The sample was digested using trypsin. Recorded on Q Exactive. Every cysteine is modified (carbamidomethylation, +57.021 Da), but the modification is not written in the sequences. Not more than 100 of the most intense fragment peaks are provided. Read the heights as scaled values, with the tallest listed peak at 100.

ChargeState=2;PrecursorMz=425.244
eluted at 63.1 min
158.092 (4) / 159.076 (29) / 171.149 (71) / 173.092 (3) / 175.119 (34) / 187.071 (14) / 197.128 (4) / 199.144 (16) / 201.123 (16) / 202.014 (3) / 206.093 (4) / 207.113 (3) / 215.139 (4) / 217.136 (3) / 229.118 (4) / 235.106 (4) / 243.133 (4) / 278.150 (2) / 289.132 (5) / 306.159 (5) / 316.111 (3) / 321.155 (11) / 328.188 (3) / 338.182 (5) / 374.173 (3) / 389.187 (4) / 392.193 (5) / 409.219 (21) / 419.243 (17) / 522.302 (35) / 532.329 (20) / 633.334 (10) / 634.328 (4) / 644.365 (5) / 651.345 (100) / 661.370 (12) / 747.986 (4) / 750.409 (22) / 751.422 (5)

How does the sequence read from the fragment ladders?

For the precursor at m/z 425.244 in charge state 2+, the neutral mass is 848.473 Da.

We read the y series from the C-terminus, starting from water plus a proton (19.018):
y1 175.119: +156.101 = R
y2 338.182: +163.063 = Y
y3 409.219: +71.037 = A
y4 522.302: +113.083 = L/I
y5 651.345: +129.043 = E
y6 750.409: +99.064 = V
The last y ion falls 99.07 short of MH+, which corresponds to V

b series, reading in from the N-terminus, initial value a proton (1.007):
b2 199.144: +198.137 = tentatively V + V
b3 328.188: +129.044 = E

So the match is VVELAYR, and its mass works out to 848.476 Da. The mass differences alone cannot distinguish L from I.

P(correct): 99%
Annotation: 158.092 is y1-17; 171.149 is a2; 175.119 is y1; 199.144 is b2; 201.123 is internal VE-28; 207.113 is internal AY-28; 215.139 is internal EL-28; 229.118 is internal VE; 235.106 is internal AY; 243.133 is internal EL; 321.155 is y2-17; 328.188 is b3; 338.182 is y2; 392.193 is y3-17; 409.219 is y3; 522.302 is y4; 633.334 is y5-18; 651.345 is y5; 750.409 is y6